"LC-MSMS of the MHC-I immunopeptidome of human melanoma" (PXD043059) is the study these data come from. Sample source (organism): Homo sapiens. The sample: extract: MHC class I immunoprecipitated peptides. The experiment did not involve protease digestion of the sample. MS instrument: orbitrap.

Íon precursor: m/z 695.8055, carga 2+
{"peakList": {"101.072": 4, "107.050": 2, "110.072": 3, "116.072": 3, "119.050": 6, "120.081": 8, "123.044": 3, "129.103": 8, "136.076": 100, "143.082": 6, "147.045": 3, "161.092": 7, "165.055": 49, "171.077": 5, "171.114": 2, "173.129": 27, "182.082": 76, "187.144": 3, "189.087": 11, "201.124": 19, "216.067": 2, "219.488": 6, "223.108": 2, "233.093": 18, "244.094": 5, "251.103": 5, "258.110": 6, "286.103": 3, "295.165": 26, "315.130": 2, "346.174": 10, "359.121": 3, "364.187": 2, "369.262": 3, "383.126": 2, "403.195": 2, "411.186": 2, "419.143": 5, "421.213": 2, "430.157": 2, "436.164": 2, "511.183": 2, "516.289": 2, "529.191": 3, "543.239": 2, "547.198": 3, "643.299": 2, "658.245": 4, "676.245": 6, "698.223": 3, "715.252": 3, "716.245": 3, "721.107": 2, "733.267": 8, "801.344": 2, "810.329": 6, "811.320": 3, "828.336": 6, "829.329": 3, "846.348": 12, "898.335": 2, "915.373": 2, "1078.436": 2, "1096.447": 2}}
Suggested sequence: STDDQEGLYSLY
Confidence: confident
Modifications: none | Formula: C60H87N13O25 | Monoisotopic mass: 1389.5936 Da | Error: +2.0 ppm | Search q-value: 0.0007 | Protein's organism: Homo sapiens
Annotation:
136.076	immonium Y
182.082	y1+
173.129	int. SL-CO
295.165	y2+
201.124	int. SL
233.093	int. YS-H2O
846.348	b8+
189.087	b2+
733.267	b7+
161.092	a2+
828.336	b8-H2O+
676.245	b6+
258.110	int. QE
251.103	int. YS
419.143	b4+
171.077	b2-H2O+
244.094	int. DQ
101.072	immonium Q
547.198	b5+
359.121	int. DDQ
829.329	b8-NH3+
716.245	b7-NH3+
715.252	b7-H2O+
286.103	b3-H2O+
529.191	b5-H2O+
1078.436	b10-H2O+
364.187	y3-H2O+
1096.447	b10+
315.130	int. QEG
223.108	int. YS-CO
171.114	int. GL
430.157	int. DQEG